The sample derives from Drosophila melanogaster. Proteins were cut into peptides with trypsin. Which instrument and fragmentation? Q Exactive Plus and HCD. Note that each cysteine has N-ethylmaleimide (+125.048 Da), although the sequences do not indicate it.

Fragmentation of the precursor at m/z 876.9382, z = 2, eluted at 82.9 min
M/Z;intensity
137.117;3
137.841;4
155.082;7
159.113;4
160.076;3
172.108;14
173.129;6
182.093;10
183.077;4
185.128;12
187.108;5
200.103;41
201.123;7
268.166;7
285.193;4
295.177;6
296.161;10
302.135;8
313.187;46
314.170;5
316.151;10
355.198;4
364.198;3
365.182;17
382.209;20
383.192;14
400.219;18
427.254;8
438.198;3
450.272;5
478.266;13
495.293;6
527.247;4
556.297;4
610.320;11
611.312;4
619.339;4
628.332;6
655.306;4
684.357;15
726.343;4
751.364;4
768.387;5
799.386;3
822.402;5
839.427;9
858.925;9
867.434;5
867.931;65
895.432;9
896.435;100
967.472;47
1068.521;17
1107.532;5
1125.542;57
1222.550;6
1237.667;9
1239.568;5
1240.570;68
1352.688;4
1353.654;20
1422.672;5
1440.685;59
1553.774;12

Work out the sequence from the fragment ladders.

The precursor m/z of 876.9382 at charge 2+ translates to a neutral mass of 1751.862 Da.

Reading the y ions from the C-terminus, with water plus a proton (19.018) as the start:
y1 185.128: +166.110 = R(+10.01)
y2 314.170: +129.042 = E
y3 427.254: +113.084 = L/I
y4 556.297: +129.043 = E
y5 684.357: +128.060 = Q
y6 799.386: +115.029 = D
y7 896.435: +97.049 = P
y8 967.472: +71.037 = A
y9 1068.521: +101.049 = T
y10 1125.542: +57.021 = G
y11 1240.570: +115.028 = D
y12 1353.654: +113.084 = L/I
y13 1440.685: +87.031 = S
y14 1553.774: +113.089 = L/I
Step from the last y ion to MH+: 199.10 = possibly A + Q

b ladder from the N-terminus, baseline proton = 1.007:
b2 200.103: +199.096 = possibly A + Q
b3 313.187: +113.084 = L/I
b4 400.219: +87.032 = S
b6 628.332: +228.113 = possibly D + L/I, or E + V, or M + P

What the steps support is [199.096 Da]LSLDGTAPDQELER[+10.0083]; they leave the rest open. Read L as L or I.

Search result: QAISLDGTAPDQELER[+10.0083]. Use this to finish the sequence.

199.096: QA, 199.096 by calculation
Total: 1751.857 Da calculated, 1751.862 Da from the precursor.

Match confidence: confident, 99%
Marked peaks: 185.128: y1, 314.170: y2, 427.254: y3, 556.297: y4, 684.357: y5, 799.386: y6, 896.435: y7, 967.472: y8, 1068.521: y9, 1125.542: y10, 1240.570: y11, 1353.654: y12, 1440.685: y13, 1553.774: y14, 200.103: b2, 313.187: b3, 400.219: b4, 628.332: b6, 1107.532: y10-18, 1222.550: y11-18, 182.093: b2-18, 183.077: b2-17, 295.177: b3-18, 296.161: b3-17, 382.209: b4-18, 383.192: b4-17, 495.293: b5-18, 610.320: b6-18, 768.387: b8-18, 839.427: b9-18, 1422.672: b14-17, 172.108: a2, 285.193: a3, 867.931: prec-18(2+), 173.129: internal IS-28, 201.123: internal IS, 316.151: internal SLD